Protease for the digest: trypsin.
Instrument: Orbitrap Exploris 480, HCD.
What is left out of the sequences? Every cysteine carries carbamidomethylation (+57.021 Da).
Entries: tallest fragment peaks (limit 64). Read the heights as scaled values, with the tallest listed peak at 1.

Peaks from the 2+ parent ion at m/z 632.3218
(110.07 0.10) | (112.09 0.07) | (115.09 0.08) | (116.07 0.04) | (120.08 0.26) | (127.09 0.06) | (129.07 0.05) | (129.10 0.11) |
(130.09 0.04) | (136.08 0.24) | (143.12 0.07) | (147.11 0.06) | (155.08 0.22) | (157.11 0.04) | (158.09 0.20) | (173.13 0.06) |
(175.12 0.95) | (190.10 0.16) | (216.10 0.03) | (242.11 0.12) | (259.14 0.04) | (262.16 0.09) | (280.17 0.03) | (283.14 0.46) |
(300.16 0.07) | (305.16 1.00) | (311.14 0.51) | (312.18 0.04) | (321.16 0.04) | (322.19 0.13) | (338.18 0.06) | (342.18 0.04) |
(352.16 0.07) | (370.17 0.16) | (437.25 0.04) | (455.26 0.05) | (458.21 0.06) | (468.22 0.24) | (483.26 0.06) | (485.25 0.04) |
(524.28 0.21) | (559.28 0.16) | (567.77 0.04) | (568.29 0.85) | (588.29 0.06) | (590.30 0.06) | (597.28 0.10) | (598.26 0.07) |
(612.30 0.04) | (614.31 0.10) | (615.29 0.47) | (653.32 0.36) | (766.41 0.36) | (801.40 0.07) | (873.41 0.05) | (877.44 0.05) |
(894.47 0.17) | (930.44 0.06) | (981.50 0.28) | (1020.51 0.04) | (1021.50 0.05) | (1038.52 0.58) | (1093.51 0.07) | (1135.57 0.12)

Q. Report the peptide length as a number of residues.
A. Residues: 12.

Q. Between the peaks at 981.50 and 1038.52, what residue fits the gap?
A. Spacing 57.02 -> glycine (G), residue mass 57.02.

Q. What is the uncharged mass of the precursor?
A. The expression (m/z − 1.00728) × 2 evaluates to 1262.629 Da.

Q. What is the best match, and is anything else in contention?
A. GAPGSQLESVYR - firm

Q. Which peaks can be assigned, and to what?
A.
y1 +R: 175.12
y2 +Y: 338.18
y3 +V: 437.25
y4 +S: 524.28
y5 +E: 653.32
y6 +L: 766.41
y7 +Q: 894.47
y8 +S: 981.50
y9 +G: 1038.52
y10 +P: 1135.57
y10²⁺: 568.29
b2 +GA: 129.07
b5 +PGS: 370.17
y1-H2O: 157.11
y1-NH3: 158.09
y2-NH3: 321.16
y7-NH3: 877.44
y9-H2O: 1020.51
y9-NH3: 1021.50
y10-H2O²⁺: 559.28
b5-H2O: 352.16
a5: 342.18
int. PG-CO: 127.09
int. PG: 155.08
int. SQ: 216.10
int. PGS: 242.11
int. PGSQL: 483.26
int. PGSQLE: 612.30
imm(R-NH3): 112.09
imm(Y): 136.08